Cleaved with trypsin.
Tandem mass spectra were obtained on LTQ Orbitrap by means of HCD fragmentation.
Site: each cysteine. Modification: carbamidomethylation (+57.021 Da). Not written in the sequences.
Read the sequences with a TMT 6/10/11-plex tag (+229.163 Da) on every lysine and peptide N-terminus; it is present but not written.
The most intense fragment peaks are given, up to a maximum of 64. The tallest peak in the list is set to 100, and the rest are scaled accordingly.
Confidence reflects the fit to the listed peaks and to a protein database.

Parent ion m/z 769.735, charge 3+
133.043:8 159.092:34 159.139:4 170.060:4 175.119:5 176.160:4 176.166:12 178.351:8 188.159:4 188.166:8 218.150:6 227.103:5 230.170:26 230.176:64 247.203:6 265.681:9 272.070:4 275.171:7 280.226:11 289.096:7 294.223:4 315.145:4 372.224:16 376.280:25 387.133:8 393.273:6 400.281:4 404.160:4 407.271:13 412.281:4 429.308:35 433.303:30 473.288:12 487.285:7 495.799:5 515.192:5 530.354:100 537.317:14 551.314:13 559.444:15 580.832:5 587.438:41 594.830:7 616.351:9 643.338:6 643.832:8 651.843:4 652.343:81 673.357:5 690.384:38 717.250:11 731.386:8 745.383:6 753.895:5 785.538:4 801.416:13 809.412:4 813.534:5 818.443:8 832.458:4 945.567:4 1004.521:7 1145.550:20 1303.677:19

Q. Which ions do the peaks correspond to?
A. 133.043 is Imm-C(cam) | 159.092 is Imm-W | 227.103 is int PE | 230.170 is whole tag | 265.681 is y3^2+ | 289.096 is int CQ | 294.223 is b1^2+ | 315.145 is int WQ | 376.280 is y1 | 387.133 is int PEC | 407.271 is b3^2+ | 433.303 is y2 | 487.285 is b4^2+ | 515.192 is int PECQ | 530.354 is y3 | 551.314 is b5^2+ | 559.444 is a1 | 587.438 is b1 | 594.830 is b6^2+ | 643.338 is b7-18^2+ | 643.832 is b7-17^2+ | 652.343 is b7^2+ | 673.357 is y4-17 | 690.384 is y4 | 745.383 is b8^2+ | 785.538 is a3 | 801.416 is y5-17 | 809.412 is b9^2+ | 813.534 is b3 | 818.443 is y5 | 1004.521 is y6 | 1303.677 is b7

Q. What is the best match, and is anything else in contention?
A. KPECQSDWQCPGK
Estimated confidence: 0.90

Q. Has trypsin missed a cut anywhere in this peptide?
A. Zero.

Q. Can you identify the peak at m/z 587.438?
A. m/z 587.438 is due to b1, that is, the first residue (K), charge 1+.

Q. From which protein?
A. Antileukoproteinase (SLPI, P03973, Homo sapiens), residues 48 to 60.

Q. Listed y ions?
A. y1, y2, y3, y4, y5 and y6.